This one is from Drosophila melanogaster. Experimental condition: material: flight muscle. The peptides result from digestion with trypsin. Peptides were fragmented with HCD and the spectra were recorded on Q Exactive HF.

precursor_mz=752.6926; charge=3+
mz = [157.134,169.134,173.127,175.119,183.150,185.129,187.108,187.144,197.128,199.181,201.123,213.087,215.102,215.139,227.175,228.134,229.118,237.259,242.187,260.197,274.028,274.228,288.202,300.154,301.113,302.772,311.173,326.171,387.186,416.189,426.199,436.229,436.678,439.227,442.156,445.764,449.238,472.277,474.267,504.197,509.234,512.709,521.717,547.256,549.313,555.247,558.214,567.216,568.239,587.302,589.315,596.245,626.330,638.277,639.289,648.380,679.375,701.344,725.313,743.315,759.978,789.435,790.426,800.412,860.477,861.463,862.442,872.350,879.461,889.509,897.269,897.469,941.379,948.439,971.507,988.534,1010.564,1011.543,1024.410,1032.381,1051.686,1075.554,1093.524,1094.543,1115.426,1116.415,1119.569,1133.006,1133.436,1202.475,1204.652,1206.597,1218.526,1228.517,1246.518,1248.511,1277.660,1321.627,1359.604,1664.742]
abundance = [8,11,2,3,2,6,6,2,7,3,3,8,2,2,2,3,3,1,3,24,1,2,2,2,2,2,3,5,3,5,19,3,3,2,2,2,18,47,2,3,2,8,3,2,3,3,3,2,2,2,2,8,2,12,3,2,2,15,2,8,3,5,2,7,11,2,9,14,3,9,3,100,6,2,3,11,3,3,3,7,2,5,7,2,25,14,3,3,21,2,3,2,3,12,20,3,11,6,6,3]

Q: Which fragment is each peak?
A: 260.197 y2; 472.277 y4; 587.302 y5; 701.344 y6; 800.412 y7; 897.469 y8; 449.238 y8 2+; 1010.564 y9; 301.113 b3; 596.245 b6; 743.315 b7; 872.350 b8; 436.678 b8 2+; 1032.381 b9; 1133.436 b10; 567.216 b10 2+; 1246.518 b11; 1359.604 b12; 242.187 y2-H2O; 879.461 y8-H2O; 442.156 b5-NH3; 725.313 b7-H2O; 1115.426 b10-H2O; 1116.415 b10-NH3; 558.214 b10-H2O 2+; 1228.517 b11-H2O; 1218.526 a11; 169.134 internal PV-CO; 187.144 internal TL-CO; 197.128 internal PV; 199.181 internal LI-CO; 201.123 internal DL-CO; 213.087 internal DP; 215.139 internal TL; 227.175 internal LI; 229.118 internal DL; 311.173 internal PVN; 326.171 internal PDL; 426.199 internal PVND; 638.277 internal PVNDPD

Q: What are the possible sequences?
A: DGQSAHFEC[+57.0215]TLIPVNDPDLK
Est. probability: 0.99

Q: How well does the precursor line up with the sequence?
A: +1.4 ppm, based on a calculated m/z of 752.6916.